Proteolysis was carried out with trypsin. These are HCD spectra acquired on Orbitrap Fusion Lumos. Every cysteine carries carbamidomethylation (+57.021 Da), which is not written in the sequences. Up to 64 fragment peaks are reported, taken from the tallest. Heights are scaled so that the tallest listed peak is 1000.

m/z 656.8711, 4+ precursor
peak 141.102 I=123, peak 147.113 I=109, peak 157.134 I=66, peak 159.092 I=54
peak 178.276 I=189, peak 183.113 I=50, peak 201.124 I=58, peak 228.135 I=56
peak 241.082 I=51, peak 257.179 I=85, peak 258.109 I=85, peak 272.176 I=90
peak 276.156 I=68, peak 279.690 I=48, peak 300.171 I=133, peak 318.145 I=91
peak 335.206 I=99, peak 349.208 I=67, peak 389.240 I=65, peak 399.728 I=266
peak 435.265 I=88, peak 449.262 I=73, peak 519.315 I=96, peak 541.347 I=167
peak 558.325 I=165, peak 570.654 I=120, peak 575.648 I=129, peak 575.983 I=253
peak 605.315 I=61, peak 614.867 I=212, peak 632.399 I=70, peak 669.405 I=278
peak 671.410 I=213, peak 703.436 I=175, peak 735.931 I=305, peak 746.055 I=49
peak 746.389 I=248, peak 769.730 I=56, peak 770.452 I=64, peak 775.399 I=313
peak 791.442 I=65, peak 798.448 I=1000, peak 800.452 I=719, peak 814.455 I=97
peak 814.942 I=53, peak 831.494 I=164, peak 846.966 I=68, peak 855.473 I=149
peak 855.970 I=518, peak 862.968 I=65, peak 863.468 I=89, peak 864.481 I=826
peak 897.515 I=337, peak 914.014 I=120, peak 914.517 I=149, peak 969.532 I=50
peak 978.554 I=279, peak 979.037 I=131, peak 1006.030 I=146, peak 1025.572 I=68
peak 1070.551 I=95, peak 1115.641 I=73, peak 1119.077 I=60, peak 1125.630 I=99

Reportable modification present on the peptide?
No modifications to list.

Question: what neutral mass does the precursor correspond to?
Using (m/z − 1.00728) × 4, the mass is 2623.455 Da.

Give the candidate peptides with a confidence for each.
AIRSIQEVQEELLLQRLSELEK, 0.99

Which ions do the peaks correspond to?
147.113 (y1), 157.134 (a2), 183.113 (int SI-H2O), 201.124 (int SI), 228.135 (int VQ), 258.109 (int QE), 276.156 (y2), 335.206 (b6^2+), 389.240 (y3), 399.728 (b7^2+), 449.262 (b8^2+), 541.347 (b5), 558.325 (y9^2+), 605.315 (y5), 614.867 (y10^2+), 669.405 (b6), 671.410 (y11^2+), 735.931 (y12^2+), 770.452 (a7), 791.442 (y13-H2O^2+), 798.448 (b7), 800.452 (y13^2+), 855.473 (y14-H2O^2+), 855.970 (y14-NH3^2+), 864.481 (y14^2+), 897.515 (b8), 914.014 (y15^2+), 914.517 (y15^2+ isotope), 969.532 (y16-H2O^2+), 1025.572 (b9), 1115.641 (y9)
Probable second peptide in the scan: TSFFQALGITTK/2 at m/z 657.36, with 349.208 (y3), 519.315 (y5), 632.399 (y6), 703.436 (y7), 831.494 (y8), 1125.630 (y10)